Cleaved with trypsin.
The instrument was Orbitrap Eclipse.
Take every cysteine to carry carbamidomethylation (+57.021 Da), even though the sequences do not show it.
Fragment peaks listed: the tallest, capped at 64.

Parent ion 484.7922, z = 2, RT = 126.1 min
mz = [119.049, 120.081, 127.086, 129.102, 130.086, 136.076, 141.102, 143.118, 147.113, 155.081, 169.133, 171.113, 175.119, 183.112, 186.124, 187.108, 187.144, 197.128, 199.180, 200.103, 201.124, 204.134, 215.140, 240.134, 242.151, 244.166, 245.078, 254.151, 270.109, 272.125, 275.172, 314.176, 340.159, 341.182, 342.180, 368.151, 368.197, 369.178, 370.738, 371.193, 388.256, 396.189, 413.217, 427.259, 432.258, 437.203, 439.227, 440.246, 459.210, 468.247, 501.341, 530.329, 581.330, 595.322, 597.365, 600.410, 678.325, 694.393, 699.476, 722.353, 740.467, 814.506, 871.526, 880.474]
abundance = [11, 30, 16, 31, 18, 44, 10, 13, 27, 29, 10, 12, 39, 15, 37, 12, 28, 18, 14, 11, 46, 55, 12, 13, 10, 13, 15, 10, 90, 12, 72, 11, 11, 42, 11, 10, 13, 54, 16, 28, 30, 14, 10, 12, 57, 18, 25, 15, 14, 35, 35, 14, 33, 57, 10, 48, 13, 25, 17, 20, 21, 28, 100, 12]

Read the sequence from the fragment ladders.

A precursor at m/z 484.7922 with charge 2+ means a neutral mass of 967.570 Da.

Beginning at water plus a proton (19.018), read the y ions from the C-terminus:
y1 147.113: +128.095 = K
y2 204.134: +57.021 = G
y3 275.172: +71.038 = A
y4 388.256: +113.084 = L/I
y5 501.341: +113.085 = L/I
y6 600.410: +99.069 = V
y7 699.476: +99.066 = V
y8 814.506: +115.030 = D
y9 871.526: +57.020 = G
Gap from the last y ion to MH+: 97.05 = P

b ions read from the N-terminal end; the starting point is a proton (1.007):
b2 155.081: +154.074 = a gap, perhaps G + P
b3 270.109: +115.028 = D
b4 369.178: +99.069 = V
b5 468.247: +99.069 = V
b6 581.330: +113.083 = L/I

We match the spectrum to PGDVVLIAGK, calculated mass 967.570 Da. The mass differences alone cannot distinguish L from I.

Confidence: high
Peaks accounted for: y1 = 147.113; y2 = 204.134; y3 = 275.172; y4 = 388.256; y5 = 501.341; y6 = 600.410; y7 = 699.476; y8 = 814.506; y9 = 871.526; b2 = 155.081; b3 = 270.109; b4 = 369.178; b5 = 468.247; b6 = 581.330; y1-H2O = 129.102; y1-NH3 = 130.086; y2-H2O = 186.124; y2-NH3 = 187.108; y9-H2O++ = 427.259; a2 = 127.086; a4 = 341.182; internal IAG = 242.151; internal GDV = 272.125; internal GDVV = 371.193